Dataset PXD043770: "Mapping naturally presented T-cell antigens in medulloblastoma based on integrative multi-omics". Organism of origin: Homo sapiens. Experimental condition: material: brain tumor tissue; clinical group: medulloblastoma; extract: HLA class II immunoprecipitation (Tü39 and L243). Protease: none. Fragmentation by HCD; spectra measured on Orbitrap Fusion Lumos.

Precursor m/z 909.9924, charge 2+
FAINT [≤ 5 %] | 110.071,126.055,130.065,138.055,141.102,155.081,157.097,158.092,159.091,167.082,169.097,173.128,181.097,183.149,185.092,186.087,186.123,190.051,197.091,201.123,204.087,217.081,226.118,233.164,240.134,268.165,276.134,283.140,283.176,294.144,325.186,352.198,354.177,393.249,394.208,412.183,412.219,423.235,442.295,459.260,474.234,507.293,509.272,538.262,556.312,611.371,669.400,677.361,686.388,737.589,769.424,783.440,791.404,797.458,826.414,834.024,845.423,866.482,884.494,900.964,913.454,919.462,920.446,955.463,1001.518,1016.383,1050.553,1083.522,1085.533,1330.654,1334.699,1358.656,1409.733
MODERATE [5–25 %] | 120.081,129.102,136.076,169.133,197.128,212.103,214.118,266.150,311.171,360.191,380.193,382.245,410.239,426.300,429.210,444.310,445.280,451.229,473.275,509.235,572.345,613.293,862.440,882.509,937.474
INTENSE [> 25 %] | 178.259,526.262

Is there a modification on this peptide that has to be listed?
None to report.

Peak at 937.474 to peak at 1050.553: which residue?
Gap: 113.079 | Match: leucine or isoleucine (L/I) | Residue mass: 113.084

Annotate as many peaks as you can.
429.210 y5, 526.262 y6, 613.293 y7, 937.474 y10, 1050.553 y11, 1409.733 y14, 214.118 b2, 311.171 b3, 410.239 b4, 507.293 b5, 769.424 b7, 882.509 b8, 412.183 y5-NH3, 509.235 y6-NH3, 919.462 y10-H2O, 920.446 y10-NH3, 197.091 b2-NH3, 294.144 b3-NH3, 186.123 a2, 283.176 a3, 382.245 a4, 141.102 internal PA-CO, 157.097 internal SP-CO, 158.092 internal AN-CO, 167.082 internal SP-H2O, 169.097 internal PA, 169.133 internal PV-CO, 173.128 internal LS-CO, 185.092 internal SP, 186.087 internal AN, 197.128 internal PV, 201.123 internal LS, 212.103 internal NP, 266.150 internal PPA, 283.140 internal PAN, 325.186 internal IPN, 354.177 internal PANA, 360.191 internal PVY, 380.193 internal PPAN, 393.249 internal PVPV, 412.219 internal PNLS, 451.229 internal PPANA, 459.260 internal VPVY, 473.275 internal PVYI, 509.272 internal PNLSP, 556.312 internal PVPVY, 669.400 internal PVPVYI, 136.076 imm. Y

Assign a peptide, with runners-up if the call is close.
VNPVPVYIPNLSPPANAG, probability 0.99

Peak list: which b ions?
b2, b3, b4, b5, b7 and b8.

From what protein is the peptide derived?
Zinc finger protein 532 (ZNF532, Q9HCE3), residues 591 to 608.

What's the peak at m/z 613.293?
m/z 613.293, ion y7, the last 7 residues (SPPANAG), charge 1+.

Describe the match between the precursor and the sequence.
The computed m/z is 909.9911; the error is therefore +1.5 ppm.